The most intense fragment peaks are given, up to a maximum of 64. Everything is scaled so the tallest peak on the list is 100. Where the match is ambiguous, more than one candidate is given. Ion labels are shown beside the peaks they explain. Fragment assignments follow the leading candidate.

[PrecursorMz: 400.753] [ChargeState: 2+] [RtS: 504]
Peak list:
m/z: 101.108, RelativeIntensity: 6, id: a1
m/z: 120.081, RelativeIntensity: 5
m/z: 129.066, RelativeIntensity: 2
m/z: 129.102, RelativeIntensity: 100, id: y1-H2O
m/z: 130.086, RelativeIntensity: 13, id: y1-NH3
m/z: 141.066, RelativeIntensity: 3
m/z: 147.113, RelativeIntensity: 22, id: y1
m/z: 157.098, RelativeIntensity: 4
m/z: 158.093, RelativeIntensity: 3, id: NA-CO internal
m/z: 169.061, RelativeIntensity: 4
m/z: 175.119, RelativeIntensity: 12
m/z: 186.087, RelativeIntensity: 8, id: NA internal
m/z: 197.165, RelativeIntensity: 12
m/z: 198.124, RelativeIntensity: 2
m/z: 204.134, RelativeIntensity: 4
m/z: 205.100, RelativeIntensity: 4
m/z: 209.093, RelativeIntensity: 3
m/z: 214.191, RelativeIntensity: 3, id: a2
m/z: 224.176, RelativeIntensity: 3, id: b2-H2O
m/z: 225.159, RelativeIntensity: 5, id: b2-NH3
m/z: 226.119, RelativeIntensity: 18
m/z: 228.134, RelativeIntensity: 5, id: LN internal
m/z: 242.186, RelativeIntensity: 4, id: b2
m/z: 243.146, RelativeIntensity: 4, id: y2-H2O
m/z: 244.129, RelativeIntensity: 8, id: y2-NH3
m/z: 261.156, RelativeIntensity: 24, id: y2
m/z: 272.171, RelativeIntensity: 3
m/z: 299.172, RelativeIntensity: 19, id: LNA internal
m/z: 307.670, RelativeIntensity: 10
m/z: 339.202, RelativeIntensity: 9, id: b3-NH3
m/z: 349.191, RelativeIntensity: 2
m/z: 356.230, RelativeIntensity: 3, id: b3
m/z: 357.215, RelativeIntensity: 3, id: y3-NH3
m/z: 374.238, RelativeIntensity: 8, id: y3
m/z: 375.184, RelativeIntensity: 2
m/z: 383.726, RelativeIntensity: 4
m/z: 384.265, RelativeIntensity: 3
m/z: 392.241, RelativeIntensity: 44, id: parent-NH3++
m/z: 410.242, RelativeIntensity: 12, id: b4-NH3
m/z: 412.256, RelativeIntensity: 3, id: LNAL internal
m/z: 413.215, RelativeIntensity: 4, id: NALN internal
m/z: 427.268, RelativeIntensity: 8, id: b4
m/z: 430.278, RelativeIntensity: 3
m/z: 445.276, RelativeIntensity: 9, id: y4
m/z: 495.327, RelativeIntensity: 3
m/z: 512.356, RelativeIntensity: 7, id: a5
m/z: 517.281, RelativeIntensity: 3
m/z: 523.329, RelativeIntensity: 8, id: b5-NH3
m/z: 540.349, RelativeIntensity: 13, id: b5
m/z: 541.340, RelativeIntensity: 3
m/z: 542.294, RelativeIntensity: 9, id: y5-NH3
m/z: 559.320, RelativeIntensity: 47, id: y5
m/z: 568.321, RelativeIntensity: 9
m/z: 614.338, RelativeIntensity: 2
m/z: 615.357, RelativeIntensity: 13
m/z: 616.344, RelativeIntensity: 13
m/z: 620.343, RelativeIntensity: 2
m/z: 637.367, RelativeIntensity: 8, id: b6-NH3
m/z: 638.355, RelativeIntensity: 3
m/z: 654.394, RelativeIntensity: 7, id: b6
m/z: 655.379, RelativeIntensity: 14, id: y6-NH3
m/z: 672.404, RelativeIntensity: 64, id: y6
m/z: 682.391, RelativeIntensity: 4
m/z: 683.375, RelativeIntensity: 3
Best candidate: KLNALNK, 99%
Formula: C35H65N11O10; Monoisotopic mass: 799.4916 Da; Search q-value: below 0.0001; Protein: Enoyl-CoA hydratase (Celly_1624, F0RAA4); Position in protein: 24-30; Observed mass: 799.491 Da

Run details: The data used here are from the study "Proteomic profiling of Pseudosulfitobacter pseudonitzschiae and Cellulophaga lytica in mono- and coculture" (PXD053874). Species listed for the study: Cellulophaga lytica and Pseudosulfitobacter pseudonitzschiae. Experimental condition: material: cells from agar colonies; medium: RMAR agar (1.2% agar). The enzyme used for digestion was trypsin. Fragmentation by HCD; spectra measured on Orbitrap Exploris 480.